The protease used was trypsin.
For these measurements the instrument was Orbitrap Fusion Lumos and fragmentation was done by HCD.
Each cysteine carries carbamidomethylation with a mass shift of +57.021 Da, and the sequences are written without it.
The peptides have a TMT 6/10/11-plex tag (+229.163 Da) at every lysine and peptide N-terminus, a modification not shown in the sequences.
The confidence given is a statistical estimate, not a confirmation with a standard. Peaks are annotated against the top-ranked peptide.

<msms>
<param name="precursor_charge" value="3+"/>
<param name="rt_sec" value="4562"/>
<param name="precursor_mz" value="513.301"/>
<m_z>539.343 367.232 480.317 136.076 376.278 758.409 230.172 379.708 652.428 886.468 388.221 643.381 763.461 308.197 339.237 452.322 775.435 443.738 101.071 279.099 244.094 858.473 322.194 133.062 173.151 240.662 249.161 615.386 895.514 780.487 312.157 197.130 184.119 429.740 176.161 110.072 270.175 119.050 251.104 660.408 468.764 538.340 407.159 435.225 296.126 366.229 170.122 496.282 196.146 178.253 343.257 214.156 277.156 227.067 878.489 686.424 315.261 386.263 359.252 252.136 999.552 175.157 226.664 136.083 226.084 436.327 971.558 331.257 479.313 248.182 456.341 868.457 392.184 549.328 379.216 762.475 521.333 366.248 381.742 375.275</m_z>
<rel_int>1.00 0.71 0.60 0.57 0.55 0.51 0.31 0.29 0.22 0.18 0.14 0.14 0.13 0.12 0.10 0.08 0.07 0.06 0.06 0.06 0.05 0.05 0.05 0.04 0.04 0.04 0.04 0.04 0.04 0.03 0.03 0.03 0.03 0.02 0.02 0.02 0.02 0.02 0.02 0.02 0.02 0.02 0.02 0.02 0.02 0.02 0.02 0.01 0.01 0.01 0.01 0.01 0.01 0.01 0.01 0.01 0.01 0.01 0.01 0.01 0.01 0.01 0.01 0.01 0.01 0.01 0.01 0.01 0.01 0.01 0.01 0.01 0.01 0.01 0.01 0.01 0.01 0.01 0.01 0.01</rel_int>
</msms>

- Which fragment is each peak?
  immonium Q: 101.071
immonium H: 110.072
immonium Y: 136.076
b1^2: 184.119
cleaved tag: 230.172
b2^2: 240.662
internal DQ: 244.094
internal LY-28: 249.161
internal YD-28: 251.104
y2^2: 270.175
internal LY: 277.156
internal YD: 279.099
b3^2: 322.194
a1: 339.237
y1-17: 359.252
b1: 367.232
y1: 376.278
b4^2: 379.708
internal LYD: 392.184
internal YDQ: 407.159
b5-17^2: 435.225
b5^2: 443.738
a2: 452.322
b2: 480.317
y2-18: 521.333
y2: 539.343
a3: 615.386
b3: 643.381
y3: 652.428
b4: 758.409
y4-18: 762.475
y4-17: 763.461
y4: 780.487
a5: 858.473
b5-18: 868.457
y5-17: 878.489
b5: 886.468
y5: 895.514
a6: 971.558
b6: 999.552

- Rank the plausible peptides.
    HLYDQLYK [high]

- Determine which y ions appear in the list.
  y1, y2, y3, y4 and y5.